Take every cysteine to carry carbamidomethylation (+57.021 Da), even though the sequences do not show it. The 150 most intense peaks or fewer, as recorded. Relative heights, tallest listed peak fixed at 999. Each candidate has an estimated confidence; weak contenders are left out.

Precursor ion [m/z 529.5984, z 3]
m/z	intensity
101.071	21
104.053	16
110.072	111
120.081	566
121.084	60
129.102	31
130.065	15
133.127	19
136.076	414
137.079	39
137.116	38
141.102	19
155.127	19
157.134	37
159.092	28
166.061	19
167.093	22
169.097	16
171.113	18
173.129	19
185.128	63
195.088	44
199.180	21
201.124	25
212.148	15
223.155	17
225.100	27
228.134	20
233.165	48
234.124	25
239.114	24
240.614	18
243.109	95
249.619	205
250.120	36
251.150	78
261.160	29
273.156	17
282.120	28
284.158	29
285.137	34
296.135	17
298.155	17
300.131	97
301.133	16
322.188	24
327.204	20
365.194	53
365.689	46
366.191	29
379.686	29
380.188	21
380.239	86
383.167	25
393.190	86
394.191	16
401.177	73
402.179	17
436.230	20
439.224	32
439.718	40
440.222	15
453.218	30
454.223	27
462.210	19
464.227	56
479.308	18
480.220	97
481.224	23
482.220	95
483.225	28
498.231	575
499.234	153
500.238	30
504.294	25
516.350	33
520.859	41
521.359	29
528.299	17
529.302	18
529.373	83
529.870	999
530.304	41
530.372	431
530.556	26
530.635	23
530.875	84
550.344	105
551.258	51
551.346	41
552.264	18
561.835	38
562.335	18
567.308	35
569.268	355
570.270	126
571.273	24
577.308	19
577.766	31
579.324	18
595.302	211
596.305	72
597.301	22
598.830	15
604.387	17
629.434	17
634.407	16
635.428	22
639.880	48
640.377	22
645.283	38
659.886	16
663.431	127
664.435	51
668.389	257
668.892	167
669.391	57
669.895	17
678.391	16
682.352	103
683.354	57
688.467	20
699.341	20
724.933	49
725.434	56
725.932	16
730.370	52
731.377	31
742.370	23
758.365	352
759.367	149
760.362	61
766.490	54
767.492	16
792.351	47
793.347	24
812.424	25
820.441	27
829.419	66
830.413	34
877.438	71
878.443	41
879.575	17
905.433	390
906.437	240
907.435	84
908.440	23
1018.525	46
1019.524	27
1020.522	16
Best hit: IHACLYFIAPTGHS (99%)
Modifications: only the fixed ones
Formula: C73H107N19O19S
Error: +1.4 ppm
Explained intensity: 58%
Backbone bonds with an ion: 11 of 13
Source protein: Septin-11 (SEPTIN11, Q9NVA2)
Peak identities:
ion	m/z
imm H	110.07
imm F	120.08
imm F isotope	121.08
imm Y	136.08
imm Y isotope	137.08
int. AP-CO	141.10
int. IA-CO	157.13
int. GH-CO	167.09
int. AP	169.10
int. IA	185.13
int. GH	195.09
a2	223.16
y2-H2O	225.10
int. FI-CO	233.17
y5-H2O++	240.61
y2	243.11
y5++	249.62
y5++ isotope	250.12
b2	251.15
int. FI	261.16
y3-H2O	282.12
y6++	285.14
int. TGH	296.14
b5++	298.16
y3	300.13
y3 isotope	301.13
b3	322.19
b6++	379.69
b6++ isotope	380.19
y4-H2O	383.17
int. PTGH	393.19
int. PTGH isotope	394.19
y4	401.18
y4 isotope	402.18
b7++	453.22
a4	454.22
y5-H2O	480.22
y5-H2O isotope	481.22
b4	482.22
b4 isotope	483.23
y5	498.23
y5 isotope	499.23
y5 2nd isotope	500.24
y6-H2O	551.26
y6-H2O isotope	552.26
a5	567.31
y6	569.27
y6 isotope	570.27
y6 2nd isotope	571.27
b5	595.30
b5 isotope	596.31
y7	682.35
y7 isotope	683.35
a6	730.37
a6 isotope	731.38
b6	758.37
b6 isotope	759.37
y8	829.42
a7	877.44
a7 isotope	878.44
b7	905.43
b7 isotope	906.44
b7 2nd isotope	907.44
b7 3rd isotope	908.44
b8	1018.53
b8 isotope	1019.52
b8 2nd isotope	1020.52

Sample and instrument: Organism: Homo sapiens. The sample: strain: Jurkat; extract: K-GG peptide immunoprecipitation; method: SILAC triple labelling (light/medium/heavy), basic reversed-phase fractionation; fraction: basic reversed-phase fraction 4. Fragmentation method: HCD.